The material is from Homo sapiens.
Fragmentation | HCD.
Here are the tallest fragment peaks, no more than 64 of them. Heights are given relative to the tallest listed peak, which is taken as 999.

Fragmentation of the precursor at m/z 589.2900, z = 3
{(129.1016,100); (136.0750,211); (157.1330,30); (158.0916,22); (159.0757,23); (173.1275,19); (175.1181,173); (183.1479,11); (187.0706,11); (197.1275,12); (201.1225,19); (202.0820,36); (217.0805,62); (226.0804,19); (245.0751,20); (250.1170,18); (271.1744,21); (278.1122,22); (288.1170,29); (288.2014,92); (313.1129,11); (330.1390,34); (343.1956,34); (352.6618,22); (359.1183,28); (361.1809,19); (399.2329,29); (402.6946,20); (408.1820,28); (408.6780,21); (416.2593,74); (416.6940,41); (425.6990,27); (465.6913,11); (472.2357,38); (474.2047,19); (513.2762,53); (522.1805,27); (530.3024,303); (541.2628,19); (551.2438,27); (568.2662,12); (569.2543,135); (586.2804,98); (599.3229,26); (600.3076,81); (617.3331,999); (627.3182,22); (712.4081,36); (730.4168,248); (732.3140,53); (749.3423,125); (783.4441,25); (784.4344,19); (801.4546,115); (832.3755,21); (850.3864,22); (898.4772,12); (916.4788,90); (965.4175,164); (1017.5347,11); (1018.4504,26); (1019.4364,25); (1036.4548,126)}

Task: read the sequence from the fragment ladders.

With a charge of 3+, the precursor at m/z 589.2900 amounts to 1764.848 Da as a neutral molecule.

y ions, from the C-terminus, starting at water plus a proton (19.018):
y1 175.1181: +156.1003 = R
y2 288.2014: +113.0833 = L/I
y3 416.2593: +128.0579 = Q
y4 530.3024: +114.0431 = N
y5 617.3331: +87.0307 = S
y6 730.4168: +113.0837 = L/I
y7 801.4546: +71.0378 = A
y8 916.4788: +115.0242 = D
y9 1017.5347: +101.0559 = T
Last y ion to whole peptide (MH+): 748.32 = a stretch of undetermined residues

We read the b series from the N-terminus, starting from a proton (1.007):
b(n) 343.1956: +342.1883 = a gap that fits R + W (order open)
b(n) 472.2357: +129.0401 = E
b(n) 586.2804: +114.0447 = N
b(n) 749.3423: +163.0619 = Y
b(n) 850.3864: +101.0441 = T
b(n) 965.4175: +115.0311 = D
b(n) 1036.4548: +71.0373 = A

Sequence with mass gaps: [gap 342.1883]ENYTDALSNQLR. Mass does not tell L from I, so L stands for either.

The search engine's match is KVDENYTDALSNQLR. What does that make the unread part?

342.1883: KVD, 342.190 by calculation
The peptide's calculated mass is 1764.864 Da.

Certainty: confident
Fragment ions: 175.1181 y1 | 288.2014 y2 | 416.2593 y3 | 530.3024 y4 | 617.3331 y5 | 730.4168 y6 | 801.4546 y7 | 916.4788 y8 | 1017.5347 y9 | 343.1956 b3 | 472.2357 b4 | 586.2804 b5 | 749.3423 b6 | 850.3864 b7 | 425.6990 b7 2+ | 965.4175 b8 | 1036.4548 b9 | 158.0916 y1-NH3 | 271.1744 y2-NH3 | 399.2329 y3-NH3 | 513.2762 y4-NH3 | 599.3229 y5-H2O | 600.3076 y5-NH3 | 712.4081 y6-H2O | 783.4441 y7-H2O | 784.4344 y7-NH3 | 898.4772 y8-H2O | 568.2662 b5-H2O | 569.2543 b5-NH3 | 732.3140 b6-NH3 | 832.3755 b7-H2O | 416.6940 b7-H2O 2+ | 474.2047 b8-H2O 2+ | 1018.4504 b9-H2O | 159.0757 int(DA-CO) | 173.1275 int(LS-CO) | 187.0706 int(DA) | 201.1225 int(LS) | 202.0820 int(SN) | 217.0805 int(TD) | 245.0751 int(DE) | 250.1170 int(NY-CO) | 278.1122 int(NY) | 288.1170 int(TDA) | 330.1390 int(SNQ) | 359.1183 int(DEN) | 522.1805 int(DENY) | 136.0750 Imm-Y